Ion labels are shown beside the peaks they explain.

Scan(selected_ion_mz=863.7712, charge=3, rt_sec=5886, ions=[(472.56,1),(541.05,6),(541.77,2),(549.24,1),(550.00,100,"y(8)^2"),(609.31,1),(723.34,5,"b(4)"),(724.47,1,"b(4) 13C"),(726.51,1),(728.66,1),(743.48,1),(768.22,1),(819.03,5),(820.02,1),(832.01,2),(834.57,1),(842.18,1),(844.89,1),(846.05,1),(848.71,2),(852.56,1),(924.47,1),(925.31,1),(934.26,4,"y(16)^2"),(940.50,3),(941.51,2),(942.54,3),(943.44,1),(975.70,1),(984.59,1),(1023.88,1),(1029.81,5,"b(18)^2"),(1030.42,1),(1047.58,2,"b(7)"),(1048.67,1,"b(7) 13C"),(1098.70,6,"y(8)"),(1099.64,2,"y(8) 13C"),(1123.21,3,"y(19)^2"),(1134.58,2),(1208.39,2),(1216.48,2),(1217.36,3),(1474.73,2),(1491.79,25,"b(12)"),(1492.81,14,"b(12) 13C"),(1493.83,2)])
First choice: [+229.1629]-DYTNPNLSGQGDPGSNPNK[+229.1629]R - 99%
Calculated monoisotopic mass: 2588.2985 Da
Bond coverage: 5 of 19
Protein match: Heterogeneous nuclear ribonucleoprotein L (Hnrnpl, F1LQ48)
Location: 281-300
Organism: Rattus norvegicus
Observed mass: 2588.292 Da
Cleavage: one end was not made by the enzyme
Order not fixed by the main ion series: Y2-N4, P5-L7, S8-D12, P13-N18, K19-R20

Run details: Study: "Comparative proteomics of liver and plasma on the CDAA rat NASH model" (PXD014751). Derived from Rattus norvegicus. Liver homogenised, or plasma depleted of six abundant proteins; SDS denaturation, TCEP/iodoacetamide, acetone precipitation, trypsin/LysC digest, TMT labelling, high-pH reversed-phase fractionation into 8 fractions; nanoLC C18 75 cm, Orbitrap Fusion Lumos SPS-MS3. Conditions of this sample: strain: Han Wistar (RjHan:WI); time: 12 weeks on diet; diet: CDAA and CSAA animals mixed in one TMT plex. The enzyme used for digestion was trypsin. The spectra come from Orbitrap Fusion Lumos, and fragmentation was by CID. Fragments were measured at unit resolution, so match them within 0.5 m/z.